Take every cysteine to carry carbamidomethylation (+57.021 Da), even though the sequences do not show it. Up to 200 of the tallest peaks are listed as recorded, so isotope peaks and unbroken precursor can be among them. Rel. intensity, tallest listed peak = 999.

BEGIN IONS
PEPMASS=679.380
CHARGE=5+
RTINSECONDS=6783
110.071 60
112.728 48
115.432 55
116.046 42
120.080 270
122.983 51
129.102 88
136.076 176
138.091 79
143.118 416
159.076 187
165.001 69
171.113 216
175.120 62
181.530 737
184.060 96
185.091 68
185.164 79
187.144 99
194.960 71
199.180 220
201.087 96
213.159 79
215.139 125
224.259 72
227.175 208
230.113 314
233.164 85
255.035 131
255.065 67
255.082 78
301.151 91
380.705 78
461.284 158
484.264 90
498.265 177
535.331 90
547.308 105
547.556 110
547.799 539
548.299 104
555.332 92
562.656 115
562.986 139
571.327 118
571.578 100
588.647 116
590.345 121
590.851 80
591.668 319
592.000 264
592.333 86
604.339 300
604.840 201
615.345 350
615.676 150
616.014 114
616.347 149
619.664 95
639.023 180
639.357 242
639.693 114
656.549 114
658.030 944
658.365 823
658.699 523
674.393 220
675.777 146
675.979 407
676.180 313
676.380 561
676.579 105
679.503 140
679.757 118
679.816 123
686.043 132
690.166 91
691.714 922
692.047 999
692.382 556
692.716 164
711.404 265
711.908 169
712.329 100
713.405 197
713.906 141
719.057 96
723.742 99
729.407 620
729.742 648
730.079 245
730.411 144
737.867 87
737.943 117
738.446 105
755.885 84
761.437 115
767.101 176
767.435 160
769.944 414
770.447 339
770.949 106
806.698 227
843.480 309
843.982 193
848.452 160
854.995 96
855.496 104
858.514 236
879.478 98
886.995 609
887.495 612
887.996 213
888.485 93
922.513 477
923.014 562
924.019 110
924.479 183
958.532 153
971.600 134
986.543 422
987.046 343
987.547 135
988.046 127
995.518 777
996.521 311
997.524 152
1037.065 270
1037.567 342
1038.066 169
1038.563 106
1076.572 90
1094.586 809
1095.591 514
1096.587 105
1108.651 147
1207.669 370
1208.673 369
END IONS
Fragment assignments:
| m/z | ion |
|---|---|
| 110.071 | H immonium |
| 120.080 | F immonium |
| 136.076 | Y immonium |
| 143.118 | a2 |
| 159.076 | int. TG |
| 171.113 | b2 |
| 175.120 | y1 |
| 185.164 | int. VL-CO |
| 187.144 | int. LT-CO |
| 199.180 | int. LL-CO |
| 213.159 | int. VL |
| 215.139 | int. LT |
| 227.175 | int. LL |
| 230.113 | int. TGA |
| 301.151 | int. NVS |
| 461.284 | y4 |
| 498.265 | b9^2 |
| 547.799 | b10^2 |
| 548.299 | b10^2 isotope |
| 562.656 | y15^3 |
| 562.986 | y15^3 isotope |
| 590.345 | y11^2 |
| 590.851 | y11^2 isotope |
| 591.668 | y16^3 |
| 592.000 | y16^3 isotope |
| 592.333 | y16^3 2nd isotope |
| 604.339 | b11^2 |
| 604.840 | b11^2 isotope |
| 615.345 | y17^3 |
| 615.676 | y17^3 isotope |
| 616.014 | y17^3 2nd isotope |
| 616.347 | y17^3 3rd isotope |
| 639.023 | y18^3 |
| 639.357 | y18^3 isotope |
| 639.693 | y18^3 2nd isotope |
| 658.030 | y19^3 |
| 658.365 | y19^3 isotope |
| 658.699 | y19^3 2nd isotope |
| 674.393 | y6 |
| 675.777 | parent-H2O^5 |
| 675.979 | parent-NH3^5 |
| 676.180 | parent-NH3^5 isotope |
| 676.380 | parent-NH3^5 2nd isotope |
| 676.579 | parent-NH3^5 3rd isotope |
| 691.714 | y20^3 |
| 692.047 | y20^3 isotope |
| 692.382 | y20^3 2nd isotope |
| 692.716 | y20^3 3rd isotope |
| 711.404 | b13^2 |
| 711.908 | b13^2 isotope |
| 713.405 | y13^2 |
| 713.906 | y13^2 isotope |
| 729.407 | y21^3 |
| 729.742 | y21^3 isotope |
| 730.079 | y21^3 2nd isotope |
| 730.411 | y21^3 3rd isotope |
| 737.943 | y14-CH4SO^2 |
| 738.446 | y14-CH4SO^2 isotope |
| 761.437 | y14-NH3^2 |
| 767.101 | y22^3 |
| 767.435 | y22^3 isotope |
| 769.944 | y14^2 |
| 770.447 | y14^2 isotope |
| 770.949 | y14^2 2nd isotope |
| 843.480 | y15^2 |
| 843.982 | y15^2 isotope |
| 848.452 | b8 |
| 854.995 | y16-CH4SO^2 |
| 855.496 | y16-CH4SO^2 isotope |
| 858.514 | y8 |
| 886.995 | y16^2 |
| 887.495 | y16^2 isotope |
| 887.996 | y16^2 2nd isotope |
| 922.513 | y17^2 |
| 923.014 | y17^2 isotope |
| 971.600 | y9 |
| 986.543 | y19^2 |
| 987.046 | y19^2 isotope |
| 987.547 | y19^2 2nd isotope |
| 988.046 | y19^2 3rd isotope |
| 995.518 | b9 |
| 996.521 | b9 isotope |
| 997.524 | b9 2nd isotope |
| 1037.065 | y20^2 |
| 1037.567 | y20^2 isotope |
| 1038.066 | y20^2 2nd isotope |
| 1038.563 | y20^2 3rd isotope |
| 1076.572 | b10-H2O |
| 1094.586 | b10 |
| 1095.591 | b10 isotope |
| 1096.587 | b10 2nd isotope |
| 1108.651 | y10 |
| 1207.669 | b11 |
| 1208.673 | b11 isotope |
Proposed peptides: {"AVLSKEYGFVLLTGAASFIM[+15.9949]VAHLAINVSKAR": 0.99}
Modifications: oxidation on M20
Share of listed intensity explained: 84%
Stretches of unproven order: A1-V2, L3-G8, M20-V21, A25-I26, N27-V28, S29-A31

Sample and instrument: Sample from Homo sapiens. K562 cells crosslinked with 2 mM DSBSO, FASP LysC/trypsin digestion, DBCO magnetic bead affinity enrichment, SEC fractionation; Aurora 25 cm C18 nanoLC, Orbitrap Eclipse with FAIMS, positive-mode DDA Top10 with stepped HCD. Sample details: strain: K562; material: whole cells; treatment: in vivo crosslinking with DSBSO; dose: 2 mM DSBSO; extract: DBCO bead affinity enrichment of crosslinked peptides, size exclusion fractionation; fraction: SEC fraction 9. Protease: trypsin. Acquired on Orbitrap Eclipse with HCD.